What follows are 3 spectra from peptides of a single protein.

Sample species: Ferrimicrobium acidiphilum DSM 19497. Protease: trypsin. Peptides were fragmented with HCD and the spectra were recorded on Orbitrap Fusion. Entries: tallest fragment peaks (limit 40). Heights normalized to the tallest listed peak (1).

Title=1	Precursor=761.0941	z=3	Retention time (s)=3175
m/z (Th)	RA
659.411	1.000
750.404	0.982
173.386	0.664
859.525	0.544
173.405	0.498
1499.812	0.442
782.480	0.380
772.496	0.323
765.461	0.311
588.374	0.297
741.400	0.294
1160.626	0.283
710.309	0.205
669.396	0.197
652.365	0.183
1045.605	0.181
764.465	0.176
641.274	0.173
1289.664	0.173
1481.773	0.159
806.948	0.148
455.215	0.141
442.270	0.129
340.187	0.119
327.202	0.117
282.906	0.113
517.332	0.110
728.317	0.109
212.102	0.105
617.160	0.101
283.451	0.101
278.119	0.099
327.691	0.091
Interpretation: GTALVNLIPLQ(+0.98)DGESIAAVLGTK (98%)
Peak annotations: [(517.332, "y5"), (588.374, "y6"), (659.411, "y7"), (772.496, "y8"), (859.525, "y9"), (1160.626, "y12"), (1289.664, "y13"), (1499.812, "y15"), (750.404, "y15^2"), (806.948, "y16^2"), (442.270, "b5"), (669.396, "b7"), (782.480, "b8"), (741.400, "y15-H2O^2"), (212.102, "b3-H2O"), (652.365, "b7-NH3"), (764.465, "b8-H2O"), (765.461, "b8-NH3"), (327.202, "LVN internal"), (340.187, "PLQ(+0.98) internal"), (455.215, "PLQ(+0.98)D internal")]

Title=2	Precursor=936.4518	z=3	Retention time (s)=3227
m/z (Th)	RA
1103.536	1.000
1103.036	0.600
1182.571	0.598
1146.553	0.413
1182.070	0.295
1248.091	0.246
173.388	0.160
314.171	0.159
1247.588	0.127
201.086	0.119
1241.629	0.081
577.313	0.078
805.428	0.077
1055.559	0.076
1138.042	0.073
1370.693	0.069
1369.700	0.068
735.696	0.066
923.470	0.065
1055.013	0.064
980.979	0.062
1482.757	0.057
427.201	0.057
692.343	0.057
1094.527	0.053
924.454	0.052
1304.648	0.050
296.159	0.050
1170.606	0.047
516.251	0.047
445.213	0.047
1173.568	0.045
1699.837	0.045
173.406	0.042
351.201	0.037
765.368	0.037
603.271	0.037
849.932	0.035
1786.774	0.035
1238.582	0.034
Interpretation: EALMASPFDFSELQAN(+0.98)HILDMTLGR (98%)
Peak annotations: [(577.313, "y5"), (692.343, "y6"), (805.428, "y7"), (1055.559, "y9"), (1170.606, "y10"), (1241.629, "y11"), (1369.700, "y12"), (1482.757, "y13"), (849.932, "y15^2"), (923.470, "y16^2"), (980.979, "y17^2"), (1103.036, "y19^2"), (1146.553, "y20^2"), (1182.070, "y21^2"), (1247.588, "y22^2"), (201.086, "b2"), (314.171, "b3"), (445.213, "b4"), (516.251, "b5"), (603.271, "b6"), (1094.527, "y19-NH3^2"), (1138.042, "y20-NH3^2"), (1173.568, "y21-NH3^2"), (1238.582, "y22-H2O^2"), (296.159, "b3-H2O"), (427.201, "b4-H2O"), (1103.536, "y19^2 isotope"), (1182.571, "y21^2 isotope"), (1248.091, "y22^2 isotope"), (1370.693, "y12 isotope")]

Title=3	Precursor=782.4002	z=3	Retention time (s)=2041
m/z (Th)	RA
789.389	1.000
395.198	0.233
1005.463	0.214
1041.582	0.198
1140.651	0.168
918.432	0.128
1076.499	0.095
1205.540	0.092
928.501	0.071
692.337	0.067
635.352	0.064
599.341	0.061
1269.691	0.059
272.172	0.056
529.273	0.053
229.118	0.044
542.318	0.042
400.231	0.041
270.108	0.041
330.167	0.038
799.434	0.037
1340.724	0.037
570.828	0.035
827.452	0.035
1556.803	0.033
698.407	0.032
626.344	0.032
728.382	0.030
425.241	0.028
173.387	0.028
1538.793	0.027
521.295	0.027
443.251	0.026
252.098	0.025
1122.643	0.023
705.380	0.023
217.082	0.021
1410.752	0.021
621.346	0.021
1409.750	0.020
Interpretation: LDTIVKEELVEASQ(+0.98)PYEQPR (99%)
Peak annotations: [(272.172, "y2"), (400.231, "y3"), (529.273, "y4"), (692.337, "y5"), (789.389, "y6"), (395.198, "y6^2"), (918.432, "y7"), (1005.463, "y8"), (1076.499, "y9"), (1205.540, "y10"), (229.118, "b2"), (330.167, "b3"), (443.251, "b4"), (542.318, "b5"), (928.501, "b8"), (1041.582, "b9"), (521.295, "b9^2"), (1140.651, "b10"), (570.828, "b10^2"), (1269.691, "b11"), (635.352, "b11^2"), (1340.724, "b12"), (1556.803, "b14"), (425.241, "b4-H2O"), (1122.643, "b10-H2O"), (626.344, "b11-H2O^2"), (1409.750, "b13-H2O"), (705.380, "b13-H2O^2"), (1538.793, "b14-H2O"), (217.082, "DT internal"), (1410.752, "b13-H2O isotope")]

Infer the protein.
DNA topoisomerase (ATP-hydrolyzing) (gyrA, A0A0D8FTI6).

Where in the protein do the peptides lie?
EALMASPFDFSELQANHILDMTLGR (412-436), LDTIVKEELVEASQPYEQPR (469-488), GTALVNLIPLQDGESIAAVLGTK (587-609).

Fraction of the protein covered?
Coverage: 68 of 820 residues, 8%.